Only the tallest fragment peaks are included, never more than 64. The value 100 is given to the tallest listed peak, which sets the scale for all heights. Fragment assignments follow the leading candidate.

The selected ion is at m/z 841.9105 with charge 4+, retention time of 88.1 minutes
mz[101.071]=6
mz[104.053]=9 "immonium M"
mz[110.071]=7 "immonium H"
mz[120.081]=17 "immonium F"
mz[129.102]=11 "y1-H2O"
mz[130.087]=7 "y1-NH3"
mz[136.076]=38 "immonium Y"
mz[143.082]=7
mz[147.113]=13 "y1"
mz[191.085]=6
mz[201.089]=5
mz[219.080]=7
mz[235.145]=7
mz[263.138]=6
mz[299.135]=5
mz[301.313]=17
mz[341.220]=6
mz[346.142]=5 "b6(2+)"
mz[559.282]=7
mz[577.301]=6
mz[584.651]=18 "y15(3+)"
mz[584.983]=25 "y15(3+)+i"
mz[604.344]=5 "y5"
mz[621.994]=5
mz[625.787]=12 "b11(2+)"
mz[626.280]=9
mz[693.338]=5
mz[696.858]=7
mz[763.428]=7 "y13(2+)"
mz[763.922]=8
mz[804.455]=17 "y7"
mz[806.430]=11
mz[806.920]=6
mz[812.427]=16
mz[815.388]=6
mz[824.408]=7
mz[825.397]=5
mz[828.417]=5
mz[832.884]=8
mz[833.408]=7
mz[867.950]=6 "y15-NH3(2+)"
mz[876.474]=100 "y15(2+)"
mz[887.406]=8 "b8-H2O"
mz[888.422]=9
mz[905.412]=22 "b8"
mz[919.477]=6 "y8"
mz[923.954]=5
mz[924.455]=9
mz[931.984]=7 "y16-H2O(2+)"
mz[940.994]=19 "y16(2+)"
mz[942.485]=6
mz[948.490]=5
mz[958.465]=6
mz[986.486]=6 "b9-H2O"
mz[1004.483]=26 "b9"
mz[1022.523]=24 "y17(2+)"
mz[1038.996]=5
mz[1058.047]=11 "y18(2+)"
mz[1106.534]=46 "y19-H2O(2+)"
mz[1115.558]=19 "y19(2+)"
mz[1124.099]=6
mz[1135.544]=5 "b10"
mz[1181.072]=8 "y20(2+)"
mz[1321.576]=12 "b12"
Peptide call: FFDHSGTLVMDAYEPEISRLHDSLATERK, 90%
Modified residues: none | Molecular formula: C148H226N40O48S | Monoisotopic mass: 3363.6194 Da | Precursor error: -1.9 ppm | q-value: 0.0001

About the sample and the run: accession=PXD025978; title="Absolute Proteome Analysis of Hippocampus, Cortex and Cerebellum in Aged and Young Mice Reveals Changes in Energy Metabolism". The origin of the sample is Mus musculus. Conditions of this sample: strain: C57BL/10J; extract: SDS lysate, MED FASP LysC and trypsin digest. Protease used: trypsin. The instrument was Q Exactive HF, and the fragmentation method was HCD.